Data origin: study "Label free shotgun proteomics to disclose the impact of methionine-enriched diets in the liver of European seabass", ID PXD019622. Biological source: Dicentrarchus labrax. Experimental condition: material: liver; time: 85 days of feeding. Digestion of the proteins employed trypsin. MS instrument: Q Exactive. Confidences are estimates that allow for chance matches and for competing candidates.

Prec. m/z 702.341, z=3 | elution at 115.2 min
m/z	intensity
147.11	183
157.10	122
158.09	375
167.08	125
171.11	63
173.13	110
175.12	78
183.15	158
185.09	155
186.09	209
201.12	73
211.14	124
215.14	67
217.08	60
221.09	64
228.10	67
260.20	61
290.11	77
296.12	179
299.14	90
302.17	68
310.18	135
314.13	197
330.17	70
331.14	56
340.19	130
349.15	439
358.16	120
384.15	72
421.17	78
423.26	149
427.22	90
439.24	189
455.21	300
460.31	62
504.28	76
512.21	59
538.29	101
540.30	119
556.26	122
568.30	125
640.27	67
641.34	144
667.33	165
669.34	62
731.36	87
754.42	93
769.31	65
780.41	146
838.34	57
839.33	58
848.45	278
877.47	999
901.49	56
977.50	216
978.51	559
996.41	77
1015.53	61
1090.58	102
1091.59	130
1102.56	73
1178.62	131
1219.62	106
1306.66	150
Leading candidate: NAYYGAESASITPLEDLYK (99%)
Elemental formula: C95H141N21O33
Calculated monoisotopic mass: 2104.0001 Da
Explained intensity: 66%
Neutral mass: 2104.001 Da
Order not fixed by the main ion series: N1-A2, G5-A6, S8-A9
Assignments:
- 147.11: y1
- 310.18: y2
- 423.26: y3
- 538.29: y4
- 667.33: y5
- 780.41: y6
- 877.47: y7
- 439.24: y7++
- 978.51: y8
- 1091.59: y9
- 1178.62: y10
- 186.09: b2
- 349.15: b3
- 512.21: b4
- 640.27: b6
- 769.31: b7
- 331.14: b3-H2O
- 838.34: b8-H2O
- 996.41: b10-H2O
- 158.09: a2
- 173.13: int(SI-CO)
- 183.15: int(PL-CO)
- 201.12: int(SI)
- 211.14: int(PL)
- 215.14: int(IT)
- 217.08: int(ES)
- 221.09: int(YG)
- 302.17: int(SIT)
- 340.19: int(PLE)
- 358.16: int(LED)
- 384.15: int(YYG)
- 421.17: int(YGAE)
- 455.21: int(PLED)
- 568.30: int(PLEDL)
- 731.36: int(PLEDLY)
- 839.33: b8-H2O isotope